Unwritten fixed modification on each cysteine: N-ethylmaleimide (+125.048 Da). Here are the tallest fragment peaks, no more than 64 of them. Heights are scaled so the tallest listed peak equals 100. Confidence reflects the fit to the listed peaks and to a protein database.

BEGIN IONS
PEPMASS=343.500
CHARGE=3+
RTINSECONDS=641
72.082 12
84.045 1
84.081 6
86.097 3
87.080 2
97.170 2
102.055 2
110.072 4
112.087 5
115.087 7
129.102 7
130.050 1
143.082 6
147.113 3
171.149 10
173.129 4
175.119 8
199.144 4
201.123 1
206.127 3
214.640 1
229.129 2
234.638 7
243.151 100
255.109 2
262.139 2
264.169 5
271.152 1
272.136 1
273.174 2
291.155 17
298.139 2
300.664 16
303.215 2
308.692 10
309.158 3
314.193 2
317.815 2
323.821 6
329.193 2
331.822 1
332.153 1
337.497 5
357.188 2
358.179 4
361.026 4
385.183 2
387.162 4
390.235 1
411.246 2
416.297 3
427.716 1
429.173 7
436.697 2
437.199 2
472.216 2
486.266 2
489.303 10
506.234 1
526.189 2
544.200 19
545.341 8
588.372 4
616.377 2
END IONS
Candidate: (ac)-DRDDGPRR
Confidence: tentative
Observed mass: 1027.478 Da
Matched peaks:
* 112.09 = immonium R-NH3
* 130.05 = a1
* 175.12 = y1
* 206.13 = y3-NH3^2
* 214.64 = y3^2
* 234.64 = y4-NH3^2
* 243.15 = y4^2
* 272.14 = int(RD)
* 291.16 = y7^3
* 300.66 = y5^2
* 314.19 = y2-NH3
* 337.50 = precursor-H2O^3
* 358.18 = y6^2
* 387.16 = int(RDD)
* 411.25 = y3-NH3
* 427.72 = y7-NH3^2
* 429.17 = b3
* 526.19 = b4-H2O
* 544.20 = b4

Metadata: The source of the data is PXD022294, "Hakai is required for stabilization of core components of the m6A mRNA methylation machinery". This sample is of Drosophila melanogaster origin. Sample conditions: strain: S2R+; material: cells; genotype: control knockdown (lacZ dsRNA). The protease used was trypsin. The mass spectrometer used was Q Exactive Plus, with HCD as the fragmentation method.